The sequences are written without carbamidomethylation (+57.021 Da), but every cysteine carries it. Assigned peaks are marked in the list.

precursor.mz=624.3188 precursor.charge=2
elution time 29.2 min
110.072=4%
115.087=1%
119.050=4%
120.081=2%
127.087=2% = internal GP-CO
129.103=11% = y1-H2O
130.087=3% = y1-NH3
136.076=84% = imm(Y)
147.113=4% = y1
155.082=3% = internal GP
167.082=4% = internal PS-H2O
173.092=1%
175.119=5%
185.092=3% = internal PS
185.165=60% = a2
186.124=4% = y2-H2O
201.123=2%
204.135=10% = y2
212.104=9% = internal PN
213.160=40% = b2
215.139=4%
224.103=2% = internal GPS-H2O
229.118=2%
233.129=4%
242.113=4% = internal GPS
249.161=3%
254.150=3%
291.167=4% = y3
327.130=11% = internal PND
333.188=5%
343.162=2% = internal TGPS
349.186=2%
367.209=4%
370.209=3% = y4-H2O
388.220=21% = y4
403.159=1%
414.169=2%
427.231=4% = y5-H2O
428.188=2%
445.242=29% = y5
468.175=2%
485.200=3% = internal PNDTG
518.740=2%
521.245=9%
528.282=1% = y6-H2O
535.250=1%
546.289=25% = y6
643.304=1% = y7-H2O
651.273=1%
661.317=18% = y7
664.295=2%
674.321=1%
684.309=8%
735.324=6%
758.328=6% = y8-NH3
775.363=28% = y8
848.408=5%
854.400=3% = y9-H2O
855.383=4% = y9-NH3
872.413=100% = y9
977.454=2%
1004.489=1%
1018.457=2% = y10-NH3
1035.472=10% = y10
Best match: VLYPNDTGPSGK (99%)
Elemental formula: C55H86N14O19
Precursor error: +2.9 ppm
Bond coverage: 10 of 11
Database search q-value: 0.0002
Protein match: Alpha-1,4 glucan phosphorylase (HMPREF9195_00355, A0AA87NN68)
Residues whose order the peaks leave open: V1-L2

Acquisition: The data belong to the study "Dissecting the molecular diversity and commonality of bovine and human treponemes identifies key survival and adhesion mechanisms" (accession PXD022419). Sample details: material: cell pellet. The peptides result from digestion with trypsin. Data acquired on Q Exactive.